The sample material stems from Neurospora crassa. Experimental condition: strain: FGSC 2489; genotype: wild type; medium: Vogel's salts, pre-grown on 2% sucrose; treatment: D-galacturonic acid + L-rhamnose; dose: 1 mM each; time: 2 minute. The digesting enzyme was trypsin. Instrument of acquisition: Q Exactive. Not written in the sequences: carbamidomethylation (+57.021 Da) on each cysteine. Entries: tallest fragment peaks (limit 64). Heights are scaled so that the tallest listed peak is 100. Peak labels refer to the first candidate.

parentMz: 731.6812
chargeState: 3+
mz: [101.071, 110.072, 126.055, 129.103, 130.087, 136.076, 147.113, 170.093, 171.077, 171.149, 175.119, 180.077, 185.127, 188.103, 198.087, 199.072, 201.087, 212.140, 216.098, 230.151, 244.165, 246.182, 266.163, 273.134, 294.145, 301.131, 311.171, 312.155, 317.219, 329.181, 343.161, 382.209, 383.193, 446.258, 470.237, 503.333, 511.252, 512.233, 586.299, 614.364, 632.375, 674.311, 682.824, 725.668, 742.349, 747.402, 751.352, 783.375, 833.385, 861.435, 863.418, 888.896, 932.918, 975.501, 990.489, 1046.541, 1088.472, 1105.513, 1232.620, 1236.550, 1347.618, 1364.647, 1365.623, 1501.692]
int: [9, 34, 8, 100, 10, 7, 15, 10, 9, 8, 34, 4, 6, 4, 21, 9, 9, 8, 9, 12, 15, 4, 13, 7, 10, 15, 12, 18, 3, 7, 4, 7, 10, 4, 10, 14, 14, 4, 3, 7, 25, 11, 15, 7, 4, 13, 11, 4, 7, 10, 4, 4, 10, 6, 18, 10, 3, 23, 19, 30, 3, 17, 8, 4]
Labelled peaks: {"y(1)": 175.119, "y(4)": 503.333, "y(5)": 632.375, "y(6)": 747.402, "y(7)": 861.435, "y(8)": 990.489, "y(9)": 1105.513, "y(10)": 1236.550, "y(11)": 1364.647, "y(11)++": 682.824, "y(12)": 1501.692, "y(12)++": 751.352, "y(15)++": 932.918, "b(2)": 216.098, "b(3)": 329.181, "y(5)-H2O": 614.364, "y(9)-NH3": 1088.472, "y(11)-NH3": 1347.618, "y(12)-H2O++": 742.349, "y(14)-NH3++": 888.896, "b(2)-H2O": 198.087, "b(2)-NH3": 199.072, "b(3)-H2O": 311.171, "b(3)-NH3": 312.155, "b(4)-H2O": 382.209, "b(4)-NH3": 383.193, "b(5)-H2O": 511.252, "b(5)-NH3": 512.233, "b(6)-H2O": 674.311, "b(8)-H2O++": 470.237, "a(1)": 101.071, "a(2)": 188.103, "precursor-H2O+++": 725.668, "int LA": 185.127, "int AE": 201.087, "int HK": 266.163, "int YH-CO": 273.134, "int YH": 301.131, "Imm-H": 110.072, "Imm-Y": 136.076}
Proposed peptide: QSLAEYHKMDENDESLKR (confidence 99%)
Theoretical neutral mass: 2192.0168 Da
Intensity explained: 63%
Bond coverage: 12 of 17